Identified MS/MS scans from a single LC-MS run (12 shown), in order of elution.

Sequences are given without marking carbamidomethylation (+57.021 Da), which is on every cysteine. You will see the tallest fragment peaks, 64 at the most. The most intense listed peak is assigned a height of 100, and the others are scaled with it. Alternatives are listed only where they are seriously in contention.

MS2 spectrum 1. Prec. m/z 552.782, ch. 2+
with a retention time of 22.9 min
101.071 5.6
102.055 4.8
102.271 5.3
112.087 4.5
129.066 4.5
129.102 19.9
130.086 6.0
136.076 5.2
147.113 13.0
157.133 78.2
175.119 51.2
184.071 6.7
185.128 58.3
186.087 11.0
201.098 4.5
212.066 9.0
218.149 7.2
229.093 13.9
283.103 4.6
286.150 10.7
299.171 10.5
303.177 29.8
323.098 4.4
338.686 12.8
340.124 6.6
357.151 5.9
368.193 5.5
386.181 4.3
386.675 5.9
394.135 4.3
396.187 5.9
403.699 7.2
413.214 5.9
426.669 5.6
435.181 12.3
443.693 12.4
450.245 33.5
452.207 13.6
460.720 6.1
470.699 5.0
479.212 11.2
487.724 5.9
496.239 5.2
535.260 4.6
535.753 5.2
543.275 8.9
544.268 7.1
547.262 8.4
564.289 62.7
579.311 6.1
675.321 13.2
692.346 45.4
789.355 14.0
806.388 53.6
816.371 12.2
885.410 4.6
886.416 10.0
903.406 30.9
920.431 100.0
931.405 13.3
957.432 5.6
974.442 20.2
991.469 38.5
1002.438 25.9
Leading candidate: LANNQNFQR
Confidence: 0.99
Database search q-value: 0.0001
Protein match: Uncharacterized protein (AXG93_1193s1150, A0A176WKY9)
Species: Marchantia polymorpha
Precursor neutral mass: 1103.549 Da
Order not fixed by the main ion series: none
Ion assignments:
101.071,imm(Q)
112.087,imm(R-NH3)
157.133,a2
175.119,y1
185.128,b2
186.087,int. AN
201.098,int. NN-CO
229.093,int. NN
286.150,y2-NH3
299.171,b3
303.177,y2
357.151,int. NNQ
396.187,b4-NH3
403.699,y6++
413.214,b4
450.245,y3
452.207,y7-NH3++
460.720,y7++
487.724,y8-NH3++
496.239,y8++
544.268,precursor-NH3++
547.262,y4-NH3
564.289,y4
675.321,y5-NH3
692.346,y5
789.355,y6-NH3
806.388,y6
903.406,y7-NH3
920.431,y7
974.442,y8-NH3
991.469,y8

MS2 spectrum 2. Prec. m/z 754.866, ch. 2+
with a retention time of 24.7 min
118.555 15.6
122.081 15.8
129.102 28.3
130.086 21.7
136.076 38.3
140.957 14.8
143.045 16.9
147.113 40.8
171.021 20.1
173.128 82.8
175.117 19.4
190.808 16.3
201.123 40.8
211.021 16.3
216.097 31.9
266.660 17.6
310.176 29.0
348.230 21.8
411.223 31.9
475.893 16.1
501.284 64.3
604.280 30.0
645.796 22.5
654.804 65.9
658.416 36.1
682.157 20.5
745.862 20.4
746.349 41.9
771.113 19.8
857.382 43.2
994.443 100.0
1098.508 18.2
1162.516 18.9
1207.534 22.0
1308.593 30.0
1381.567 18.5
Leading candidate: TVTNVHSETETYK
Confidence: 0.99
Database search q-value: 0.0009
Protein match: Subtilisin-like protease SBT2.5 (AXG93_4542s1220, A0A176W233)
Species: Marchantia polymorpha
Precursor neutral mass: 1507.717 Da
Order not fixed by the main ion series: T1-V2, N4-V5, S7-E10
Ion assignments:
129.102,y1-H2O
130.086,y1-NH3
136.076,imm(Y)
147.113,y1
173.128,a2
201.123,b2
216.097,int. TN
310.176,y2
411.223,y3
604.280,y10++
645.796,y11-H2O++
654.804,y11++
745.862,precursor-H2O++
746.349,precursor-NH3++
857.382,y7
994.443,y8
1098.508,b10
1308.593,y11

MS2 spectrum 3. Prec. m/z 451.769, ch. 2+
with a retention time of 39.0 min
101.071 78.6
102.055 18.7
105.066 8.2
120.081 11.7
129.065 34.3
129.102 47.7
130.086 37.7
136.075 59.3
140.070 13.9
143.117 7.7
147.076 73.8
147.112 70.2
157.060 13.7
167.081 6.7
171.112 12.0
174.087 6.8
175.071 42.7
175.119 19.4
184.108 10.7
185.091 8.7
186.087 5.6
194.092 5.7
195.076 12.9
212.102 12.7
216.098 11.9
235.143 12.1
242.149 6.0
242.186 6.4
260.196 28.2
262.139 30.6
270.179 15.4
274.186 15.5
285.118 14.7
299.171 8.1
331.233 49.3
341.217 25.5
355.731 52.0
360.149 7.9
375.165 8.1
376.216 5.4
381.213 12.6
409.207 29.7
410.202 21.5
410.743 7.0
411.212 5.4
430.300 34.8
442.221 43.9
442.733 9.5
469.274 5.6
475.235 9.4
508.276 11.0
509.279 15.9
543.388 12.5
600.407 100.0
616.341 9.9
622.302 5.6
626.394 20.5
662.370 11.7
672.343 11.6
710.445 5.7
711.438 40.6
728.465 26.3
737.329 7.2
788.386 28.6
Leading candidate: SSQGIVALK
Confidence: 0.99
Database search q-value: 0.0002
Precursor neutral mass: 901.523 Da
Order not fixed by the main ion series: none
Ion assignments:
101.071,imm(Q)
129.102,y1-H2O
130.086,y1-NH3
147.076,a2
147.112,y1
157.060,b2-H2O
175.071,b2
242.186,y2-H2O
260.196,y2
270.179,int. GIV
285.118,b3-H2O
299.171,int. QGI
331.233,y3
341.217,int. GIVA
360.149,b4
430.300,y4
543.388,y5
600.407,y6
711.438,y7-NH3
728.465,y7

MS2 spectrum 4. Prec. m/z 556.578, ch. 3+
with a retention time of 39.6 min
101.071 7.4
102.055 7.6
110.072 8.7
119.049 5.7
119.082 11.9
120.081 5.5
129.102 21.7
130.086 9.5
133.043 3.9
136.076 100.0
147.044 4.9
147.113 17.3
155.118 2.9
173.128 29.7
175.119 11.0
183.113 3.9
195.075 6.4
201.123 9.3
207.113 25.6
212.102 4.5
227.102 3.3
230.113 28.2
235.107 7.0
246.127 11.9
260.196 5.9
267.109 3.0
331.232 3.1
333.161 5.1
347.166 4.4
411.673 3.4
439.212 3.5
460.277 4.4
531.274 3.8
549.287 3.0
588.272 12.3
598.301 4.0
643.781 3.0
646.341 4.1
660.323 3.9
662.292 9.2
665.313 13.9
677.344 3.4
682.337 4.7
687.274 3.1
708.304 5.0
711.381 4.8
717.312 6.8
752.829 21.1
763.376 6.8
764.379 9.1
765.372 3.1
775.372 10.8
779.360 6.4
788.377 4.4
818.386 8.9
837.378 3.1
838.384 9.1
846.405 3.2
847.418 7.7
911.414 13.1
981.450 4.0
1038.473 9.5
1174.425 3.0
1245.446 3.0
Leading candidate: YAEEHGYGDADEAIK
Confidence: 0.99
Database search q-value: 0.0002
Protein match: ThiC-associated domain-containing protein (AXG93_1278s1140, A0A176WS42)
Species: Marchantia polymorpha
Precursor neutral mass: 1666.712 Da
Order not fixed by the main ion series: G8-D9, A10-D11
Ion assignments:
102.055,imm(E)
110.072,imm(H)
129.102,y1-H2O
130.086,y1-NH3
136.076,imm(Y)
147.113,y1
207.113,a2
235.107,b2
260.196,y2
267.109,int. EH
331.232,y3
460.277,y4
588.272,y11++
643.781,y12-H2O++
646.341,y6
687.274,b6
708.304,y13-H2O++
717.312,y13++
752.829,y14++
818.386,y8
981.450,y9
1038.473,y10

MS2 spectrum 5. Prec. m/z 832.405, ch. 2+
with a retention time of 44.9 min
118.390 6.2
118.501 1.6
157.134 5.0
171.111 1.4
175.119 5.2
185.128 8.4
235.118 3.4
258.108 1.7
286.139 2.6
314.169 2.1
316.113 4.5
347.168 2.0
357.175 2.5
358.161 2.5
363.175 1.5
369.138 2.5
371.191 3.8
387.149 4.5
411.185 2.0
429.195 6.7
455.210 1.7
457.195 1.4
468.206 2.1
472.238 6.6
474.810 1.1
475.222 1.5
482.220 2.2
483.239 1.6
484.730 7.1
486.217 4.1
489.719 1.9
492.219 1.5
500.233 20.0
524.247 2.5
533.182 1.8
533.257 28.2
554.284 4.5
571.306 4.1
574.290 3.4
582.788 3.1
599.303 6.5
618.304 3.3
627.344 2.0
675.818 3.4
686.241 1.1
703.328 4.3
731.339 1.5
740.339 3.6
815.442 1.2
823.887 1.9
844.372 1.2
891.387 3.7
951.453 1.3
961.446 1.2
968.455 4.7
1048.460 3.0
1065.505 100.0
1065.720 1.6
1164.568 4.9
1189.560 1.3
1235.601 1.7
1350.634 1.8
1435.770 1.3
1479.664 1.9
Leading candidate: ALEDAVPHQEVQGDR
Confidence: 0.99
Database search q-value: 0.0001
Protein match: NADP-dependent oxidoreductase domain-containing protein (AXG93_2891s1570, A0A176WPC2)
Species: Marchantia polymorpha
Precursor neutral mass: 1662.795 Da
Order not fixed by the main ion series: A1-L2, H8-Q9, G13-D14
Ion assignments:
157.134,a2
171.111,int. AV
175.119,y1
185.128,b2
235.118,int. PH
258.108,int. QE
286.139,int. DAV
314.169,b3
316.113,int. EDA
347.168,y3
357.175,int. QEV
358.161,int. LED
363.175,int. PHQ
411.185,b4-H2O
429.195,b4
472.238,b9-H2O++
475.222,y4
482.220,b5-H2O
484.730,y8++
492.219,int. PHQE
500.233,b5
524.247,y9-H2O++
533.257,y9++
571.306,a6
574.290,y5
582.788,y10++
599.303,b6
618.304,y11++
675.818,y12++
703.328,y6
731.339,y13-H2O++
740.339,y13++
823.887,precursor-NH3++
968.455,y8
1048.460,y9-NH3
1065.505,y9
1164.568,y10
1189.560,b11
1235.601,y11
1350.634,y12
1479.664,y13

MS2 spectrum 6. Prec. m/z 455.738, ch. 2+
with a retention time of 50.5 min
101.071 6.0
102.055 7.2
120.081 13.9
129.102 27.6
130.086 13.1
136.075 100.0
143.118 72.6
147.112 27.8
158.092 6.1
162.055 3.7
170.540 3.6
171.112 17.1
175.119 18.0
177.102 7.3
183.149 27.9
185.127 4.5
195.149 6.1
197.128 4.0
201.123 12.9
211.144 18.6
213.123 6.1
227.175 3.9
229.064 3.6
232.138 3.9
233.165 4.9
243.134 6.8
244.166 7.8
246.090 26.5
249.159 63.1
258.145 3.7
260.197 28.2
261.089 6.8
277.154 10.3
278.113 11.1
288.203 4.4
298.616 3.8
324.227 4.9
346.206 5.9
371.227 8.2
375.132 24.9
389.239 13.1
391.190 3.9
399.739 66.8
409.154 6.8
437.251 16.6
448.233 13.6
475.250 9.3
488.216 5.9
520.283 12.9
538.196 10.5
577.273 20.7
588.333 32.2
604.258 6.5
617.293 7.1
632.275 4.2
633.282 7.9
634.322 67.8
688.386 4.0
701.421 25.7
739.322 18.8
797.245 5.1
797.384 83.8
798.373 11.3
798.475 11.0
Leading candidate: IYNMELK
Confidence: 0.99
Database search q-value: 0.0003
Protein match: CTLH domain-containing protein (AXG93_1923s1270, A0A176VE31)
Species: Marchantia polymorpha
Precursor neutral mass: 909.461 Da
Order not fixed by the main ion series: none
Ion assignments:
102.055,imm(E)
129.102,y1-H2O
130.086,y1-NH3
136.075,imm(Y)
147.112,y1
243.134,int. EL
246.090,int. NM
249.159,a2
260.197,y2
261.089,int. ME
277.154,b2
278.113,int. YN
371.227,y3-H2O
375.132,int. NME
389.239,y3
409.154,int. YNM
488.216,int. NMEL
520.283,y4
538.196,int. YNME
617.293,y5-NH3
634.322,y5
797.384,y6
Probably co-isolated: LPIIEAQK [z=2] - b2 211.144, b3 324.227, y3 346.206, y4 475.250, y5 588.333, y6 701.421, y7 798.475

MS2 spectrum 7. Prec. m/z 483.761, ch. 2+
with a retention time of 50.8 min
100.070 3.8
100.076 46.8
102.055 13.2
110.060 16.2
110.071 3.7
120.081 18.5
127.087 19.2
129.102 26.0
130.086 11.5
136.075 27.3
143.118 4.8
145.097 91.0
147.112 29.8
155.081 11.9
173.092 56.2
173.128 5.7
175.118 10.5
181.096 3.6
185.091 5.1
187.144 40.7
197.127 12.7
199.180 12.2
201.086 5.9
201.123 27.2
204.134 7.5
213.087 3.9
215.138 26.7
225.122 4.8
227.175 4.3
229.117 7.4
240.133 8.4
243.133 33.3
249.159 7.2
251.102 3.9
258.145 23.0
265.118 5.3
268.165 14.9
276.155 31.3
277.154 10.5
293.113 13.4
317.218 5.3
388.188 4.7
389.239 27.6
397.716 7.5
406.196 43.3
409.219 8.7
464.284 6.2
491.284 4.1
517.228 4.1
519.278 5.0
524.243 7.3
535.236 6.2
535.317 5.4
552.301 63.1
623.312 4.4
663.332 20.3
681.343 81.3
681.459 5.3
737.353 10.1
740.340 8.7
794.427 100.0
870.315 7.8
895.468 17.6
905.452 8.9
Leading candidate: ATLEYLEK
Confidence: 0.99
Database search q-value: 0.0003
Protein match: T-complex protein 1 subunit zeta (AXG93_777s1070, A0A176VNV5)
Species: Marchantia polymorpha
Precursor neutral mass: 965.507 Da
Order not fixed by the main ion series: none
Ion assignments:
102.055,imm(E)
129.102,y1-H2O
130.086,y1-NH3
136.075,imm(Y)
145.097,a2
147.112,y1
155.081,b2-H2O
173.092,b2
187.144,int. TL-CO
197.127,int. TL-H2O
215.138,int. TL
225.122,int. LE-H2O
243.133,int. LE
249.159,int. YL-CO
258.145,y2-H2O
265.118,int. EY-CO
268.165,b3-H2O
276.155,y2
277.154,int. YL
293.113,int. EY
388.188,int. LEY-H2O
389.239,y3
397.716,y6++
406.196,int. LEY
519.278,int. LEYL
535.236,int. EYLE
552.301,y4
663.332,y5-H2O
681.343,y5
794.427,y6
895.468,y7

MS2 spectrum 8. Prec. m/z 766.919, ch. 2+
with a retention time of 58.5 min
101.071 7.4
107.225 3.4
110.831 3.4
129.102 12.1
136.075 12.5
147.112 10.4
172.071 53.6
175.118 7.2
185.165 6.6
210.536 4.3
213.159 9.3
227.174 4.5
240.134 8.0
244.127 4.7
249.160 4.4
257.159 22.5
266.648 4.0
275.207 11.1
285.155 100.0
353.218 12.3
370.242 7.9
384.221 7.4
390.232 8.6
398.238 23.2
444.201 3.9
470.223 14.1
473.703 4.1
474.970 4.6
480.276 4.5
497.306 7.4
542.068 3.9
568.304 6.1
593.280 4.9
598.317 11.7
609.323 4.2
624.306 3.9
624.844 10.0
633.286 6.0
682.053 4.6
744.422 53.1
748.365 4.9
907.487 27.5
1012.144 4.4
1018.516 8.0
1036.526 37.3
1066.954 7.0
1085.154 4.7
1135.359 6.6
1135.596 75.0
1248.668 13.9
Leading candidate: GNLIVEYPGTVDKK
Confidence: 0.99
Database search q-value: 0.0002
Protein match: Acetylornithine deacetylase (AXG93_3017s1080, A0A176WGG1)
Species: Marchantia polymorpha
Precursor neutral mass: 1531.823 Da
Order not fixed by the main ion series: G1-N2, P8-V11
Ion assignments:
129.102,y1-H2O
136.075,imm(Y)
147.112,y1
172.071,b2
185.165,int. IV-CO
213.159,int. IV
227.174,int. LI
244.127,int. DK
257.159,a3
275.207,y2
285.155,b3
370.242,a4
390.232,y3
398.238,b4
470.223,int. PGTVD
480.276,b5-NH3
497.306,b5
568.304,y10++
598.317,int. PGTVDK
609.323,b6-NH3
624.844,y11++
744.422,y7
907.487,y8
1018.516,y9-H2O
1036.526,y9
1135.596,y10
1248.668,y11

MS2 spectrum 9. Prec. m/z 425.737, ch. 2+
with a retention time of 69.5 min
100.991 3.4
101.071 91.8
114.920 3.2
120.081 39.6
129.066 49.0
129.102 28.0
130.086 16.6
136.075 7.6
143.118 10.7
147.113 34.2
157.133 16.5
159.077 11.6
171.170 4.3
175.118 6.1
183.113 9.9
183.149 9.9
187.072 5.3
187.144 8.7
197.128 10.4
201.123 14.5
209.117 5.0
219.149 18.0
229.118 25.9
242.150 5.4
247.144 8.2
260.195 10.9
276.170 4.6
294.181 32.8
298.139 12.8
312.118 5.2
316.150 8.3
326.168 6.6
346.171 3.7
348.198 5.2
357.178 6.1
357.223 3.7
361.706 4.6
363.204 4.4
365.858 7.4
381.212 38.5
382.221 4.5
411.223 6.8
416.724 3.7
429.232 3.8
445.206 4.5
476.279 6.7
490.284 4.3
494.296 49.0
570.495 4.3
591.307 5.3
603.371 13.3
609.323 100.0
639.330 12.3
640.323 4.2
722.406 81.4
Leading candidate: GALDLSFK
Confidence: 0.99
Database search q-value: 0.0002
Protein match: Aminotransferase class I/classII large domain-containing protein (AXG93_496s1190, A0A176VR21)
Species: Marchantia polymorpha
Precursor neutral mass: 849.459 Da
Order not fixed by the main ion series: G1-A2
Ion assignments:
101.071,a2
120.081,imm(F)
129.066,b2
129.102,y1-H2O
130.086,y1-NH3
147.113,y1
183.113,int. LS-H2O
201.123,int. LS
229.118,int. LD
242.150,b3
276.170,y2-H2O
294.181,y2
298.139,int. DLS-H2O
316.150,int. DLS
357.178,b4
361.706,y6++
363.204,y3-H2O
381.212,y3
429.232,int. LDLS
494.296,y4
591.307,y5-H2O
609.323,y5
722.406,y6

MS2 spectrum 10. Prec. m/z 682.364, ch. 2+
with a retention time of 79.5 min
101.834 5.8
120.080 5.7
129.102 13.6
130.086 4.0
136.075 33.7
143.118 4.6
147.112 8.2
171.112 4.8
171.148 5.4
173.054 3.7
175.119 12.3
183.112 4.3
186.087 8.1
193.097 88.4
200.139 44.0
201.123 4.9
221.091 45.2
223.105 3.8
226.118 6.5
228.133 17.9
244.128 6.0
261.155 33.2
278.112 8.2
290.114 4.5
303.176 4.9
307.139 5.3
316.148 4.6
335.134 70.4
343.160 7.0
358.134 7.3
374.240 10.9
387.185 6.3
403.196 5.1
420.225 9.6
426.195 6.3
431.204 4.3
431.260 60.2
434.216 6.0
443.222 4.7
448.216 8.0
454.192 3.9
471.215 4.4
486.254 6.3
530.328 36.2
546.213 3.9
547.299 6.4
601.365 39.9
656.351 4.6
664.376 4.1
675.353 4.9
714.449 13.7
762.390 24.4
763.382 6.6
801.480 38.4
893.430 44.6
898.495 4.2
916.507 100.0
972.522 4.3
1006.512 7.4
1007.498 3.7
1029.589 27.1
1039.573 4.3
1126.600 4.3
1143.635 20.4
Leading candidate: GYNIDSLAVGLNK
Confidence: 0.99
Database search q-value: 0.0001
Precursor neutral mass: 1362.713 Da
Order not fixed by the main ion series: G1-Y2
Ion assignments:
129.102,y1-H2O
130.086,y1-NH3
136.075,imm(Y)
143.118,int. AV-CO
147.112,y1
171.112,int. AV
183.112,int. SL-H2O
193.097,a2
200.139,int. NI-CO
201.123,int. SL
221.091,b2
228.133,int. NI
244.128,y2-NH3
261.155,y2
278.112,int. YN
307.139,a3
316.148,int. IDS
335.134,b3
343.160,int. NID
374.240,y3
387.185,int. DSLA
420.225,a4
431.260,y4
448.216,b4
530.328,y5
546.213,b5-NH3
601.365,y6
714.449,y7
801.480,y8
898.495,y9-H2O
916.507,y9
1029.589,y10
1126.600,y11-NH3
1143.635,y11

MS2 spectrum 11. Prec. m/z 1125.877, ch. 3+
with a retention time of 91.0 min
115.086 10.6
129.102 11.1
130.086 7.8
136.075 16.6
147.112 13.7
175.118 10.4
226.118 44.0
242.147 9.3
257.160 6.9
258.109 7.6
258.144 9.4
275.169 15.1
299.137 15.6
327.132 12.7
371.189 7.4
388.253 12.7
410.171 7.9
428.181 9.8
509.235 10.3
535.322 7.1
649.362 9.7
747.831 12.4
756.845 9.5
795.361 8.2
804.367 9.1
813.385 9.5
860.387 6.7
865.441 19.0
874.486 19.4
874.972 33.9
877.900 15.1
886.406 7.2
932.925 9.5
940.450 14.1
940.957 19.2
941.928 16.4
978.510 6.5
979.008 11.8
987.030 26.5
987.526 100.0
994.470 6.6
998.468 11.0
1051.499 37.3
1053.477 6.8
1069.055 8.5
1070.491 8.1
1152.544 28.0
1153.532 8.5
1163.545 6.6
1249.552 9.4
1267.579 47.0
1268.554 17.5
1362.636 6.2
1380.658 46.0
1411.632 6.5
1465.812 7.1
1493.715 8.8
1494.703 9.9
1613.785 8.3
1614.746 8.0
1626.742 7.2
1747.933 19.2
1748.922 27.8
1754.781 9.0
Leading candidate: YYTVTGQKPDEETLEQIIDTGESENFLQK
Confidence: 0.99
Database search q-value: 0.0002
Precursor neutral mass: 3374.609 Da
Order not fixed by the main ion series: V4-Q7, K8-D10, L14-E15, S23-E24
Ion assignments:
129.102,y1-H2O
130.086,y1-NH3
136.075,imm(Y)
147.112,y1
242.147,int. QI
257.160,y2-H2O
258.109,int. EQ
258.144,y2-NH3
275.169,y2
299.137,a2
327.132,b2
371.189,int. LEQ
388.253,y3
410.171,b3-H2O
428.181,b3
509.235,b4-H2O
535.322,y4
649.362,y5
747.831,b13-H2O++
756.845,b13++
795.361,b7-H2O
804.367,b14-H2O++
813.385,b7
865.441,y7
877.900,b15++
932.925,b16-H2O++
941.928,b16++
994.470,y8
998.468,b17++
1051.499,y9
1152.544,y10
1153.532,b10
1249.552,y11-H2O
1267.579,y11
1362.636,y12-H2O
1380.658,y12
1411.632,b12
1493.715,y13
1494.703,b26++
1754.781,b15

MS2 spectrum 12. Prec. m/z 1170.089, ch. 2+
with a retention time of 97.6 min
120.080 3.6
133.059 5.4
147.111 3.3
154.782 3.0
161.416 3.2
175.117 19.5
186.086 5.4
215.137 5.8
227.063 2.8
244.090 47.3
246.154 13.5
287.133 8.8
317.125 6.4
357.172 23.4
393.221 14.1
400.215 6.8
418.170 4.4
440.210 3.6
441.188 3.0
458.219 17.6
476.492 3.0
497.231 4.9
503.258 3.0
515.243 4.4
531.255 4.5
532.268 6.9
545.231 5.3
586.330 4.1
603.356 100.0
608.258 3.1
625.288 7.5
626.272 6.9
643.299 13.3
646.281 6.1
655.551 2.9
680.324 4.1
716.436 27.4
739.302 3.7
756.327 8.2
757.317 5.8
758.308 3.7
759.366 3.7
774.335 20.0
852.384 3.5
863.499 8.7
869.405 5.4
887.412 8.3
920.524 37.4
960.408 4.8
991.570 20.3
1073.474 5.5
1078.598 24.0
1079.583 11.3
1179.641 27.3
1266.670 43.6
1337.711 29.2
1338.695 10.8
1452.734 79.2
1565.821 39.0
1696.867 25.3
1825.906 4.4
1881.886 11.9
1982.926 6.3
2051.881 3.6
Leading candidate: DQLTGQMIDASTSAGFLPLFAR
Confidence: 0.99
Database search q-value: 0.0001
Protein match: Mannosylglycerate hydrolase MGH1-like glycoside hydrolase domain-containing protein (AXG93_203s1060, A0A176VKA5)
Species: Marchantia polymorpha
Precursor neutral mass: 2338.163 Da
Order not fixed by the main ion series: D1-Q2, P18-L19
Ion assignments:
120.080,imm(F)
175.117,y1
186.086,int. GQ
215.137,int. LT
227.063,b2-NH3
244.090,b2
246.154,y2
287.133,int. TGQ
317.125,int. GQM
357.172,b3
393.221,y3
400.215,int. QLTG
418.170,int. TGQM
440.210,b4-H2O
441.188,b4-NH3
458.219,b4
497.231,b5-H2O
515.243,b5
586.330,y5-NH3
603.356,y5
625.288,b6-H2O
626.272,b6-NH3
643.299,b6
716.436,y6
756.327,b7-H2O
757.317,b7-NH3
774.335,b7
863.499,y7
869.405,b8-H2O
887.412,b8
920.524,y8
991.570,y9
1073.474,b10
1078.598,y10
1179.641,y11
1266.670,y12
1337.711,y13
1452.734,y14
1565.821,y15
1696.867,y16

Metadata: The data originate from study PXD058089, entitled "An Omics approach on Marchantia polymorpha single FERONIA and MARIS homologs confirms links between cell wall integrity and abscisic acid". The origin of the sample is Marchantia polymorpha. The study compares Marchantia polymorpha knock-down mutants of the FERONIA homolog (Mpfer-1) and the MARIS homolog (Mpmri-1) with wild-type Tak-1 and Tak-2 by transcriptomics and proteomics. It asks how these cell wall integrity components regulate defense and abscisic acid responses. Sample details: run type: fraction series; material: thallus with rhizoids; pooled conditions: Tak-1, Tak-2, Mpfer-1, Mpmri-1; extract: strong cation exchange fractionation; fraction: SCX fraction 6. Peptides were produced with trypsin as the protease. Fragmentation by HCD; spectra measured on Q Exactive Plus.